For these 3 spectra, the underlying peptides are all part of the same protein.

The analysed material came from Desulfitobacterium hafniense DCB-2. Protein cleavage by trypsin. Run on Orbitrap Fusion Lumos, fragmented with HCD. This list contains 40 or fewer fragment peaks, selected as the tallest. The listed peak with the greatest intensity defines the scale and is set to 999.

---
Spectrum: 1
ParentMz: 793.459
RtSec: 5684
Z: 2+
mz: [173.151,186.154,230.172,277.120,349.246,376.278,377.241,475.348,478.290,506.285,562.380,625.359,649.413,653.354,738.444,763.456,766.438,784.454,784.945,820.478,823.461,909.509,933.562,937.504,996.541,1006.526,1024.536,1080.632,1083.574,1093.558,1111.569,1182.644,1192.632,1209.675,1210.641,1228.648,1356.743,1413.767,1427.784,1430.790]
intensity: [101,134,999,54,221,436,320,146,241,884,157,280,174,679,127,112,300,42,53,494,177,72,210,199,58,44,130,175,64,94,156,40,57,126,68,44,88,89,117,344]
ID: (tmt)-FEFIGNSSVK(tmt)
Conf.: firm, 99%
Peaks accounted for: 376.28 is y1; 475.35 is y2; 562.38 is y3; 649.41 is y4; 763.46 is y5; 820.48 is y6; 933.56 is y7; 1080.63 is y8; 1209.68 is y9; 377.24 is b1; 506.29 is b2; 653.35 is b3; 766.44 is b4; 823.46 is b5; 937.50 is b6; 1024.54 is b7; 1111.57 is b8; 1210.64 is b9; 1006.53 is b7-H2O; 1093.56 is b8-H2O; 1192.63 is b9-H2O; 349.25 is a1; 478.29 is a2; 625.36 is a3; 738.44 is a4; 909.51 is a6; 996.54 is a7; 1083.57 is a8; 1182.64 is a9; 784.45 is precursor-H2O 2+; 784.95 is precursor-NH3 2+; 277.12 is EF internal; 230.17 is whole tag

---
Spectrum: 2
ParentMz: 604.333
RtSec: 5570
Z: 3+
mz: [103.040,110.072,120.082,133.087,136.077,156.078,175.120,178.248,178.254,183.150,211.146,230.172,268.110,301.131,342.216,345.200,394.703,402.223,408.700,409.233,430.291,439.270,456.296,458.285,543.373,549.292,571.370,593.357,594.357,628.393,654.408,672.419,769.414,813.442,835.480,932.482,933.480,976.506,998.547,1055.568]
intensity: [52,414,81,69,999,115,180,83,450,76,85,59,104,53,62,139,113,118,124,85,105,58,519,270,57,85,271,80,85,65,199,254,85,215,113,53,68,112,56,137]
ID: (tmt)-DLLTYYGYHPLAR
Conf.: firm, 99%
Peaks accounted for: 175.12 is y1; 456.30 is y4; 593.36 is y5; 813.44 is y7; 976.51 is y8; 345.20 is b1; 458.29 is b2; 571.37 is b3; 672.42 is b4; 835.48 is b5; 998.55 is b6; 1055.57 is b7; 342.22 is y3-NH3; 439.27 is y4-NH3; 654.41 is b4-H2O; 430.29 is a2; 543.37 is a3; 183.15 is PL-CO internal; 211.15 is PL internal; 301.13 is YH internal; 110.07 is imm. H; 136.08 is imm. Y; 230.17 is whole tag

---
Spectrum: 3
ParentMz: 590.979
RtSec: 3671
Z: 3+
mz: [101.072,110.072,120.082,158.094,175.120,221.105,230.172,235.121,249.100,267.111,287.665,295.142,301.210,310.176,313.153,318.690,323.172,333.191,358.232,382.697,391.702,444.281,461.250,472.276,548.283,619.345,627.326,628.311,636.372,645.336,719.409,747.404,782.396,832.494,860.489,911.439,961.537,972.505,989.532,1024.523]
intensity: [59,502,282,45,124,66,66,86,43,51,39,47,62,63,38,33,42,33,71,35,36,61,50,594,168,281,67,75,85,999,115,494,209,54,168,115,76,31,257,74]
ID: (tmt)-AGNFQLEHPSQSAR
Conf.: firm, 99%
Peaks accounted for: 175.12 is y1; 333.19 is y3; 461.25 is y4; 548.28 is y5; 645.34 is y6; 323.17 is y6 2+; 782.40 is y7; 391.70 is y7 2+; 911.44 is y8; 1024.52 is y9; 301.21 is b1; 358.23 is b2; 472.28 is b3; 619.35 is b4; 747.40 is b5; 860.49 is b6; 989.53 is b7; 158.09 is y1-NH3; 627.33 is y6-H2O; 628.31 is y6-NH3; 382.70 is y7-H2O 2+; 972.51 is b7-NH3; 444.28 is a3; 719.41 is a5; 832.49 is a6; 961.54 is a7; 235.12 is HP internal; 249.10 is EH-H2O internal; 267.11 is EH internal; 295.14 is PSQ-H2O internal; 313.15 is PSQ internal; 101.07 is imm. Q; 110.07 is imm. H; 120.08 is imm. F; 230.17 is whole tag

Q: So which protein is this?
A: Ferredoxin (Dhaf_2795, B8FXA0).

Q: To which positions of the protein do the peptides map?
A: DLLTYYGYHPLAR (116-128), AGNFQLEHPSQSAR (467-480), FEFIGNSSVK (571-580).

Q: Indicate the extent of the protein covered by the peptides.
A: They cover 37 of 638 residues (6%).